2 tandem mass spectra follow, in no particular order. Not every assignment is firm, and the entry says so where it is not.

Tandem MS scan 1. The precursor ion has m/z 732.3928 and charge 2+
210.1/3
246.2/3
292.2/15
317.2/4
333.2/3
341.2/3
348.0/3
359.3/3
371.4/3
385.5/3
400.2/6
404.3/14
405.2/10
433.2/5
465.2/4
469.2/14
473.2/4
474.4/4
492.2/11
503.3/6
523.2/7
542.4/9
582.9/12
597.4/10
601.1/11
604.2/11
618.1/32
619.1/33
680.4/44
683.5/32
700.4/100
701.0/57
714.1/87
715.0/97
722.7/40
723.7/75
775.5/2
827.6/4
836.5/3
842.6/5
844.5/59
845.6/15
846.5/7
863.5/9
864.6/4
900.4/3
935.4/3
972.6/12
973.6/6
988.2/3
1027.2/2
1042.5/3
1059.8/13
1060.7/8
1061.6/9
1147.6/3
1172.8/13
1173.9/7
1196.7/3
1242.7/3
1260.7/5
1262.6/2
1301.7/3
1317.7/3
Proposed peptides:
#1 (+57.02)-SM(+15.99)LSKPETLSIGK, 0.75
#2 anything else, 0.25
Assignments:
292.2 b2
317.2 y3
404.3 y4
405.2 b3
492.2 b4
700.4 b6-NH3
723.7 parent-H2O++
827.6 y8-NH3
844.5 y8
845.6 y8 isotope
846.5 b7
972.6 y9
973.6 y9 isotope
1059.8 y10
1060.7 y10 isotope
1147.6 b10
1172.8 y11
1173.9 y11 isotope
1242.7 b11-H2O
1260.7 b11
1301.7 y12-H2O
1317.7 b12

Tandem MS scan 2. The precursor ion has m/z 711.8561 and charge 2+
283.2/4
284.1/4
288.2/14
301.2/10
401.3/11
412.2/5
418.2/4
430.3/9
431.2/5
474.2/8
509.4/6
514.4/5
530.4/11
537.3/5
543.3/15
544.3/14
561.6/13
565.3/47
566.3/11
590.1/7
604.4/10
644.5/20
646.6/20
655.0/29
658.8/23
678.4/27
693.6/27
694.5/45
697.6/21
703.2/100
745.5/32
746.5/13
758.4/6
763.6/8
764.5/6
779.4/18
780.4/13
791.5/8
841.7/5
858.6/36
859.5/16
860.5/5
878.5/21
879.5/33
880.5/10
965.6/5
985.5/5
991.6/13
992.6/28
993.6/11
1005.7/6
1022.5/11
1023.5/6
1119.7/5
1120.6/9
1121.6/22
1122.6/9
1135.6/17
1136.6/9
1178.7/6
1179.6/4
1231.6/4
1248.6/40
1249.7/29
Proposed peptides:
#1 (+27.99)-QM(+15.99)NFLTNELIR, 0.90
Chemical formula: C61H99N17O20S | Calculated monoisotopic mass: 1421.6973 Da | Precursor mass error: +0.2 ppm | Matched intensity: 47% | Backbone bonds with an ion: 9 of 10 | Organism: Saccharomyces cerevisiae | Stretches of unproven order: Q1-M2
Assignments:
288.2 y2
401.3 y3
418.2 b3
530.4 y4
537.3 a4
565.3 b4
566.3 b4 isotope
644.5 y5
678.4 b5
703.2 parent-H2O++
745.5 y6
746.5 y6 isotope
779.4 b6
841.7 y7-NH3
858.6 y7
859.5 y7 isotope
1005.7 y8
1022.5 b8
1023.5 b8 isotope
1119.7 y9
1135.6 b9
1136.6 b9 isotope
1231.6 b10-NH3
1248.6 b10

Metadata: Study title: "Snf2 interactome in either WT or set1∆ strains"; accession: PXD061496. The origin of the sample is Saccharomyces cerevisiae. The peptides result from digestion with trypsin. Data acquired on Orbitrap Fusion. MS2 resolution: low (0.5 m/z tolerance).